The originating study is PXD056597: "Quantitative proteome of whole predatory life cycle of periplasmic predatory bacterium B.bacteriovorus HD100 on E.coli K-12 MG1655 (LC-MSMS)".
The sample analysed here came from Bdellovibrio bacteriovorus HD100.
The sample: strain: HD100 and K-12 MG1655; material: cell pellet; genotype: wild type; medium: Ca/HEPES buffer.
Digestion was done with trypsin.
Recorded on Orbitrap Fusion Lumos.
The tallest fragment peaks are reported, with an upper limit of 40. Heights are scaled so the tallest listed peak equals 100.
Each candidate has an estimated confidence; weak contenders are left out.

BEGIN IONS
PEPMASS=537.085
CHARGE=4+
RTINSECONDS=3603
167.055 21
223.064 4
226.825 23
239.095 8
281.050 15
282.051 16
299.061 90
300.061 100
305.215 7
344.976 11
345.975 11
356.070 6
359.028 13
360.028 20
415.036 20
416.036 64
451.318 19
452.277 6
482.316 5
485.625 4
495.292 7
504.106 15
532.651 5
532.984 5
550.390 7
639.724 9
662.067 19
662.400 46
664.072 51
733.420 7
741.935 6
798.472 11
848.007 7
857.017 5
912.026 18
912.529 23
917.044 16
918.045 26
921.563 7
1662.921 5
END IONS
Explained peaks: y1 = 451.318 | y2 = 550.390 | y5 = 921.563 | b7^2 = 741.935 | b8^2 = 798.472 | b8^3 = 532.651 | b9^2 = 848.007 | y5-18^2 = 452.277 | b3-17^2 = 482.316 | b7-17^2 = 733.420 | tag ion = 305.215 | b8^3+i = 532.984
First choice: [+304.2071]-SK[+304.2071]RPFEELVK[+304.2071] [90%]
Calculated mass: 2144.3139 Da
Matched intensity: 12%
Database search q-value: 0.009
Taxon: Bdellovibrio bacteriovorus
Order not shown by the fragments: S1-F5